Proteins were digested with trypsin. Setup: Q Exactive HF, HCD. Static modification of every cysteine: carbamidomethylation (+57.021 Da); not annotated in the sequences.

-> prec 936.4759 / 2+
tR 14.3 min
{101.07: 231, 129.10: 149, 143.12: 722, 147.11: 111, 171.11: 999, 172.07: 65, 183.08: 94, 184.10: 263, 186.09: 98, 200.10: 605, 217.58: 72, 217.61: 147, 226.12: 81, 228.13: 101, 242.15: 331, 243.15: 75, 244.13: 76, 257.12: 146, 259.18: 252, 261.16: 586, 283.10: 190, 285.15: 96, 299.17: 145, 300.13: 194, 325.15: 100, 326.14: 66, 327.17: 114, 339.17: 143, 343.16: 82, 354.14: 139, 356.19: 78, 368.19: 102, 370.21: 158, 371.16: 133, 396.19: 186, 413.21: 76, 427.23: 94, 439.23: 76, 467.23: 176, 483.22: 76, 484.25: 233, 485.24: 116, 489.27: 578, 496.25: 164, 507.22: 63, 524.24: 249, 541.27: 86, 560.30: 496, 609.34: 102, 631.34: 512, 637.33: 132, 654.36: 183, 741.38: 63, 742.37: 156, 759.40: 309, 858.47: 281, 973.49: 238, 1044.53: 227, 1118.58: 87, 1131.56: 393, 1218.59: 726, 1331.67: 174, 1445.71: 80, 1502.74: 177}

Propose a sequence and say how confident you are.
AVAQGNLSSADVQAAK(+100.02)NK [99%]

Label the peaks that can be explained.
101.07 is immonium Q; 129.10 is y1-H2O; 143.12 is a2; 147.11 is y1; 171.11 is b2; 172.07 is int(GN); 186.09 is int(QG); 200.10 is int(AQ); 228.13 is int(NL); 242.15 is b3; 243.15 is y2-H2O; 244.13 is y2-NH3; 257.12 is int(AQG); 261.16 is y2; 285.15 is int(GNL); 299.17 is int(VAQ); 300.13 is int(QGN); 356.19 is int(VAQG); 370.21 is b4; 413.21 is int(QGNL); 427.23 is b5; 489.27 is y3; 524.24 is b6-NH3; 541.27 is b6; 560.30 is y4; 631.34 is y5; 637.33 is b7-NH3; 654.36 is b7; 742.37 is y6-NH3; 759.40 is y6; 858.47 is y7; 973.49 is y8; 1044.53 is y9; 1131.56 is y10; 1218.59 is y11; 1331.67 is y12; 1445.71 is y13; 1502.74 is y14

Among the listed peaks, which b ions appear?
b2, b3, b4, b5, b6 and b7.

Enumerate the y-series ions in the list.
y1, y2, y3, y4, y5, y6, y7, y8, y9, y10, y11, y12, y13 and y14.

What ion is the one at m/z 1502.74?
mz=1502.74; ion=y14; description=the last 14 residues (GNLSSADVQAAKNK), charge 1+

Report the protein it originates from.
Cytochrome b-c1 complex subunit 2, mitochondrial (Uqcrc2, Q9DB77), residues 360 to 377.